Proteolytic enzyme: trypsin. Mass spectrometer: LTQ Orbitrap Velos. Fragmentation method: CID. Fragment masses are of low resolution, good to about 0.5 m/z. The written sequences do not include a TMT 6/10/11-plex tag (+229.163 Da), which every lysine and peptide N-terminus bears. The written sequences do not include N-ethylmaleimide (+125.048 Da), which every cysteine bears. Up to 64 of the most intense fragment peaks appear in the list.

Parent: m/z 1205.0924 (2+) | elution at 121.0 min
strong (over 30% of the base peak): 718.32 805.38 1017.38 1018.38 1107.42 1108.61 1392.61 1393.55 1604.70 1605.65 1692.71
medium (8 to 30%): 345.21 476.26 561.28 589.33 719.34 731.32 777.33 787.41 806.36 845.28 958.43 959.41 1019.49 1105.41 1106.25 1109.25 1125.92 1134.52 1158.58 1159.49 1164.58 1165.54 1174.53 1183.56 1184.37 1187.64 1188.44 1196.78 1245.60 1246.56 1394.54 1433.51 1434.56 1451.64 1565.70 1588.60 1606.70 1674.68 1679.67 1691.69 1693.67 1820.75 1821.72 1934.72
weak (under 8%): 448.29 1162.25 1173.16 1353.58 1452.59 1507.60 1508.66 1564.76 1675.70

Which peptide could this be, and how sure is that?
DMLESPDFSTVLNTCLNR
How sure: high

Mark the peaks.
* 731.32 = y5+
* 845.28 = y6+
* 958.43 = y7+
* 1158.58 = y9+
* 1245.60 = y10+
* 1392.61 = y11+
* 1507.60 = y12+
* 1604.70 = y13+
* 1691.69 = y14+
* 1820.75 = y15+
* 345.21 = b1+
* 476.26 = b2+
* 589.33 = b3+
* 718.32 = b4+
* 805.38 = b5+
* 1017.38 = b7+
* 1164.58 = b8+
* 1451.64 = b11+
* 1564.76 = b12+
* 1674.68 = y14-NH3+
* 787.41 = b5-H2O+
* 448.29 = a2+
* 561.28 = a3+
* 777.33 = a5+
* 719.34 = b4+ isotope
* 806.36 = b5+ isotope
* 1018.38 = b7+ isotope
* 1452.59 = b11+ isotope
* 1508.66 = y12+ isotope
* 1675.70 = y14-NH3+ isotope

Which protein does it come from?
Peroxisomal biogenesis factor 3 (Pex3, Q9QXY9), residues 268 to 285.